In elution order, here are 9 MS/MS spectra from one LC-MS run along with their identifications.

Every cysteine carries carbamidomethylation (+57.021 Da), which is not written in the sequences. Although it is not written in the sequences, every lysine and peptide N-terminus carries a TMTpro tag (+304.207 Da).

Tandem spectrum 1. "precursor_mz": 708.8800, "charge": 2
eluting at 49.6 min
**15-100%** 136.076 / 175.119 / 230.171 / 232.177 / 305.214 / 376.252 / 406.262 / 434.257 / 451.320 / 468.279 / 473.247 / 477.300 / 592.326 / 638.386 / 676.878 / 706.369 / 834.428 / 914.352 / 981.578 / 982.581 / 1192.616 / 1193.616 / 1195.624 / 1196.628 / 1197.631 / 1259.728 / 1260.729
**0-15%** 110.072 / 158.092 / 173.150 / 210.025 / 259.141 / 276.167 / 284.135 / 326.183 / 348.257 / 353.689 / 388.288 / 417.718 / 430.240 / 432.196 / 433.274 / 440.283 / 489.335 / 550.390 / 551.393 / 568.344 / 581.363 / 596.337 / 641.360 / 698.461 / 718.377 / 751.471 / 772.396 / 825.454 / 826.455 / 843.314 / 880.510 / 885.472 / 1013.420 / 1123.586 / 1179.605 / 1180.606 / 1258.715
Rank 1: YLGLENM[Oxidation]TR
Probability correct: 90%
Also possible: none
Chemical formula: C55[13C]7H102N14[15N]2O19S
Precursor neutral mass: 1415.745 Da
Residues whose order the peaks leave open: N6-M7
Peak assignments: 676.878: precursor-CH4SO^2+; 305.214: intact tag; 175.119: y1; 136.076: Imm-Y; 468.279: b1; 473.247: y4-CH4SO; 638.386: b3; 440.283: a1; 751.471: b4; 880.510: b5; 276.167: y2; 259.141: y2-NH3; 772.396: y7-CH4SO; 581.363: b2; 158.092: y1-NH3; 1123.586: b7-H2O

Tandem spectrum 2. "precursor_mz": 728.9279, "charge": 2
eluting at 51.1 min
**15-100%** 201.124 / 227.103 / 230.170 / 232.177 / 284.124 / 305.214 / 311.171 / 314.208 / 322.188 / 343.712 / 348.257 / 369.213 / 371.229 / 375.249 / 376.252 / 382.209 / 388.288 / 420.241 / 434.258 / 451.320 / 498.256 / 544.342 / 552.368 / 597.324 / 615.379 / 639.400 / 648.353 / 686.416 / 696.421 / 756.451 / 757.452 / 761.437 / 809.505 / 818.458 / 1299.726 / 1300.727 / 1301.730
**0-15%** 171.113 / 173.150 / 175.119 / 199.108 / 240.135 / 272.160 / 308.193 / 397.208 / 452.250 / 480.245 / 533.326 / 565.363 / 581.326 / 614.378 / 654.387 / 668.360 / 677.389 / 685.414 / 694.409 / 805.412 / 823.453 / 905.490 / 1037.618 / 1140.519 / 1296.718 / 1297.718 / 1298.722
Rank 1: DLDLGSTK
Probability correct: 99%
Also possible: none
Chemical formula: C51[13C]14H111N11[15N]4O21
Precursor neutral mass: 1455.841 Da
Residues whose order the peaks leave open: none
Peak assignments: 648.353: b3; 305.214: intact tag; 420.241: b1; 451.320: y1; 696.421: y4; 809.505: y5; 761.437: b4; 552.368: y2; 818.458: b5; 639.400: y3; 905.490: b6; 1037.618: y7; 533.326: b2

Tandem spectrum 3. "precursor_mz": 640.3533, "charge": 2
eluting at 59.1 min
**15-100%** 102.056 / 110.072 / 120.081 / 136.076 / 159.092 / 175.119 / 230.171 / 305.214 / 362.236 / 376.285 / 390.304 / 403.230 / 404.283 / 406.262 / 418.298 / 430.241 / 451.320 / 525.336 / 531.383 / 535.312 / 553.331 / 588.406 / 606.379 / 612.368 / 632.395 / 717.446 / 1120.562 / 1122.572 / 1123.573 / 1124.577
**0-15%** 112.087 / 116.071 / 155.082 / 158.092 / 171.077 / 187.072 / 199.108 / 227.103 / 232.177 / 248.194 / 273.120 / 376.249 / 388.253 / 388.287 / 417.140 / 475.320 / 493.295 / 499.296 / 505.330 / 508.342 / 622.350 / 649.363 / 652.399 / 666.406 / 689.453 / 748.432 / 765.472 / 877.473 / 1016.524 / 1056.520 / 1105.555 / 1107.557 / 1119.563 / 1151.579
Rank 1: GWTVEIDR
Probability correct: 90%
Also possible: none
Chemical formula: C51[13C]7H91N13[15N]2O17
Precursor neutral mass: 1278.692 Da
Residues whose order the peaks leave open: W2-T3, I6-D7
Peak assignments: 175.119: y1; 305.214: intact tag; 102.056: Imm-E; 362.236: b1; 159.092: Imm-W; 403.230: y3; 649.363: b3; 158.092: y1-NH3; 877.473: b5; 112.087: Imm-R-NH3; 748.432: b4; 273.120: y2-NH3
Probable co-eluting peptide: TSLYGDDVVIVAAHR (3+, m/z 640.69): 493.295: b2; 606.379: b3; 666.406: y6; 765.472: y7; 1056.520: b7

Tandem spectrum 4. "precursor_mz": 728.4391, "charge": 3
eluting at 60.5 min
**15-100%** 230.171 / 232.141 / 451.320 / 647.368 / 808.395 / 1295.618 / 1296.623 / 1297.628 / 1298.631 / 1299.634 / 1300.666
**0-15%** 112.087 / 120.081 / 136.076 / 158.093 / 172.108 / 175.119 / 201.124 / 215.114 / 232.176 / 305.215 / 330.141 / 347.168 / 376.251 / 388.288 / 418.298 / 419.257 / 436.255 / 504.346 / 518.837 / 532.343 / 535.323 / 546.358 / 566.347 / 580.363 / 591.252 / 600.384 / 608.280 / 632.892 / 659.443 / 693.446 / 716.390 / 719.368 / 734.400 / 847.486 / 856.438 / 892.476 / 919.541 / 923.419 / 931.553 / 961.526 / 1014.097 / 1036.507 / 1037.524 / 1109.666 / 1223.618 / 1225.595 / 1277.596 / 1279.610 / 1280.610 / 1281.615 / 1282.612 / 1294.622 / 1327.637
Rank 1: ALKDVEPELEK
Probability correct: 90%
Also possible: none
Chemical formula: C80[13C]21H170N16[15N]6O29
Precursor neutral mass: 2182.295 Da
Residues whose order the peaks leave open: L2-D4, V5-E6, P7-E8
Peak assignments: 451.320: y1; 305.215: intact tag; 919.541: y5; 518.837: b4^2+; 632.892: b6^2+; 376.251: b1; 693.446: y3; 580.363: y2
Probable co-eluting peptide: NLDSLNFDGR (2+, m/z 727.88): 175.119: y1; 232.141: y2; 347.168: y3; 532.343: b2; 608.280: y5; 647.368: b3; 734.400: b4; 808.395: y7; 847.486: b5; 923.419: y8; 961.526: b6; 1036.507: y9; 1223.618: b8

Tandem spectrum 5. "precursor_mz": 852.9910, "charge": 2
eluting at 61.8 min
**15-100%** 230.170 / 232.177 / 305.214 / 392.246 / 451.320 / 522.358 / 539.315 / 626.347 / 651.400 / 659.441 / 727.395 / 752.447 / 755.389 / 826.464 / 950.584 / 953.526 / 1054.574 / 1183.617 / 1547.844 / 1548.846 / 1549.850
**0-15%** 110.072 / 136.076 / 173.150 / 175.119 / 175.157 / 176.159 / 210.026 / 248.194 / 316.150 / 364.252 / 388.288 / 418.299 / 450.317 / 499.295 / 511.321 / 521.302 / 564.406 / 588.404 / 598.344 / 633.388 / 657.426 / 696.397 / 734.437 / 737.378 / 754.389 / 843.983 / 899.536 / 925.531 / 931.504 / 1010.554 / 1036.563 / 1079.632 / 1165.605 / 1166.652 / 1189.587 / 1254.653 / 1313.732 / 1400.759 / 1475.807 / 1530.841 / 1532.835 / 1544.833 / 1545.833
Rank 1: SFSEVVTEAK
Probability correct: 99%
Also possible: none
Chemical formula: C64[13C]14H127N13[15N]4O24
Precursor neutral mass: 1703.967 Da
Residues whose order the peaks leave open: none
Peak assignments: 755.389: b4; 451.320: y1; 752.447: y4; 953.526: b6; 522.358: y2; 392.246: b1; 305.214: intact tag; 651.400: y3; 539.315: b2; 1183.617: b8; 626.347: b3; 1054.574: b7; 727.395: a4; 950.584: y6; 1254.653: b9; 1165.605: b8-H2O; 1166.652: y8; 1036.563: b7-H2O; 511.321: a2; 364.252: a1; 737.378: b4-H2O; 1079.632: y7; 925.531: a6; 843.983: precursor-H2O^2+; 521.302: b2-H2O; 633.388: y3-H2O; 1313.732: y9; 734.437: y4-H2O; 316.150: int SEV

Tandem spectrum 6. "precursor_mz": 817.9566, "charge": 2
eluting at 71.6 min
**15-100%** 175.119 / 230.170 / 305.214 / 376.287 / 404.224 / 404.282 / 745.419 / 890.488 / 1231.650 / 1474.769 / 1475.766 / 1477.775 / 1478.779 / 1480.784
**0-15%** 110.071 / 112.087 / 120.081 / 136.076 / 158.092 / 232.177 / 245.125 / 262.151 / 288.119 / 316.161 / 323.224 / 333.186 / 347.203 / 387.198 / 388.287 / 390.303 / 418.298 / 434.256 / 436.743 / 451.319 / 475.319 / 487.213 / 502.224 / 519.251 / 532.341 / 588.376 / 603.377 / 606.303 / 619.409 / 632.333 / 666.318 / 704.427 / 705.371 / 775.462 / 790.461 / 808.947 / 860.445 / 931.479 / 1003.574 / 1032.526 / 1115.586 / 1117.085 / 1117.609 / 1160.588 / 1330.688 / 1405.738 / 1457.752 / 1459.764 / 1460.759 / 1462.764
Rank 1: VAGATADILDAASR
Probability correct: 99%
Also possible: none
Chemical formula: C63[13C]7H120N18[15N]2O24
Precursor neutral mass: 1633.899 Da
Residues whose order the peaks leave open: none
Peak assignments: 404.224: y4; 745.419: y7; 404.282: b1; 175.119: y1; 890.488: b7; 305.214: intact tag; 376.287: a1; 475.319: b2; 1160.588: y12; 603.377: b4; 245.125: y2-NH3; 158.092: y1-NH3; 532.341: b3; 1003.574: b8; 704.427: b5; 1032.526: y10; 519.251: y5; 860.445: y8; 931.479: y9; 112.087: Imm-R-NH3; 502.224: y5-NH3; 333.186: y3; 632.333: y6; 808.947: precursor-H2O^2+; 316.161: y3-NH3; 262.151: y2; 387.198: y4-NH3; 775.462: b6; 288.119: int TAD

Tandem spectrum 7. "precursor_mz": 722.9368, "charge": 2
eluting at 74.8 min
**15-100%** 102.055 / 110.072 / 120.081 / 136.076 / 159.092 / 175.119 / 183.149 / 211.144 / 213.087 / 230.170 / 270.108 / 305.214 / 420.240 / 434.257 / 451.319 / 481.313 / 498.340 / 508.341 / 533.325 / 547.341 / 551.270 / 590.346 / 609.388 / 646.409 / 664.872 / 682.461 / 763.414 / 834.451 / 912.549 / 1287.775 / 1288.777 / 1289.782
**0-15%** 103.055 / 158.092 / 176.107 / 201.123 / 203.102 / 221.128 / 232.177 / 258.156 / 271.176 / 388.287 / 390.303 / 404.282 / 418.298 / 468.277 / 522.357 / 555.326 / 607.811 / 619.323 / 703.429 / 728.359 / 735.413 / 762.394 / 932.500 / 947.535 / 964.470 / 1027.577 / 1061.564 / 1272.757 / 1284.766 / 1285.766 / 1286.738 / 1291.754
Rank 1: IDTEALPLIR
Probability correct: 99%
Also possible: none
Chemical formula: C59[13C]7H114N14[15N]2O19
Precursor neutral mass: 1443.859 Da
Residues whose order the peaks leave open: T3-E4, P7-I9
Peak assignments: 175.119: y1; 912.549: y8; 305.214: intact tag; 102.055: Imm-E; 834.451: b5; 481.313: y4-NH3; 763.414: b4; 533.325: b2; 498.340: y4; 682.461: y6; 418.298: b1; 947.535: b6; 271.176: y2-NH3; 390.303: a1; 158.092: y1-NH3; 1027.577: y9

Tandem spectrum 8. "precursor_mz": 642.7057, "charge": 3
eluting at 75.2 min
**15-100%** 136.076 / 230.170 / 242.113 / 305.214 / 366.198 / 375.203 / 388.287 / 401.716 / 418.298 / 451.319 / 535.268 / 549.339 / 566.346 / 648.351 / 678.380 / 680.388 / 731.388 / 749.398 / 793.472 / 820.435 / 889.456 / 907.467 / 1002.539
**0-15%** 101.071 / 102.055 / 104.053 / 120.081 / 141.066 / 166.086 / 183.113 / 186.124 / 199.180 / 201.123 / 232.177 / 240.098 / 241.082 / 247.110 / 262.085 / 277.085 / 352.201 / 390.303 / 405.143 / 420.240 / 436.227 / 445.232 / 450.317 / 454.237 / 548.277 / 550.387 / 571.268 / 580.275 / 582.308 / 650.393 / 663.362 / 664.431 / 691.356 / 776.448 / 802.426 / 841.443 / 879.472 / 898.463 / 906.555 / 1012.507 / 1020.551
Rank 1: DDLTASLILNDK
Probability correct: 99%
Also possible: none
Chemical formula: C72[13C]14H146N16[15N]4O28
Precursor neutral mass: 1925.095 Da
Residues whose order the peaks leave open: none
Peak assignments: 451.319: y1; 889.456: b6-H2O; 648.351: b3; 680.388: y3; 907.467: b6; 535.268: b2; 566.346: y2; 305.214: intact tag; 749.398: b4; 793.472: y4; 731.388: b4-H2O; 820.435: b5; 1002.539: b7-H2O; 663.362: y3-NH3; 1020.551: b7; 776.448: y4-NH3; 420.240: b1; 906.555: y5; 879.472: a6; 802.426: b5-H2O; 183.113: int SL-H2O; 201.123: int SL
Probable co-eluting peptide: LMEYGNM[Oxidation]LVM[Oxidation]EQENVK (4+, m/z 642.83): 549.339: b2; 550.387: y2; 664.431: y3; 678.380: b3; 841.443: b4; 898.463: b5; 1012.507: b6

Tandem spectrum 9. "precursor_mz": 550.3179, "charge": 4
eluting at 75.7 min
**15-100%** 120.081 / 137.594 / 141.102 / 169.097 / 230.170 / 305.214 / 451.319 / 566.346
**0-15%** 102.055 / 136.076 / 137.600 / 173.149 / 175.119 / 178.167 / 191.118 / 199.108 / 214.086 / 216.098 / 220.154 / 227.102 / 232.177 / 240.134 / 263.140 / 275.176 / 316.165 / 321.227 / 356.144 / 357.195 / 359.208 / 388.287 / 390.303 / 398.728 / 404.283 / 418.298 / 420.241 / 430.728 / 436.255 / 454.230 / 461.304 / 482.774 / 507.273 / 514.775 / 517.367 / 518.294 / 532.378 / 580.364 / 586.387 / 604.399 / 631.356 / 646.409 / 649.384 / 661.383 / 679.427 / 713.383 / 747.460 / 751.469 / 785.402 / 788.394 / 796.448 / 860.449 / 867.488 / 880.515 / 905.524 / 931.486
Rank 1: LVSFETNVVPEEVK
Probability correct: 99%
Also possible: none
Chemical formula: C88[13C]14H166N18[15N]4O30
Precursor neutral mass: 2197.242 Da
Residues whose order the peaks leave open: T6-V9, P10-E11, E12-V13
Peak assignments: 451.319: y1; 120.081: Imm-F; 305.214: intact tag; 418.298: b1; 604.399: b3; 102.055: Imm-E; 517.367: b2; 586.387: b3-H2O; 751.469: b4; 532.378: y2-H2O; 905.524: y5; 679.427: y3; 880.515: b5; 356.144: int PEE; 390.303: a1

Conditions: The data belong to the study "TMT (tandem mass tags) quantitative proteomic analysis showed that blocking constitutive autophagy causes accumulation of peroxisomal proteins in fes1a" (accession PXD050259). Material from Arabidopsis thaliana was analysed. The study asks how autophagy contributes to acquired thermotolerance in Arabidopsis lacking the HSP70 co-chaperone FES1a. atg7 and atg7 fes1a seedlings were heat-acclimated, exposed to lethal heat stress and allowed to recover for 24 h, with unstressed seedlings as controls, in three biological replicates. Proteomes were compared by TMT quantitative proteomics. The sample: material: seedlings; medium: MS solid medium. The proteins underwent trypsin digestion. Data were collected with HCD fragmentation on Q Exactive HF.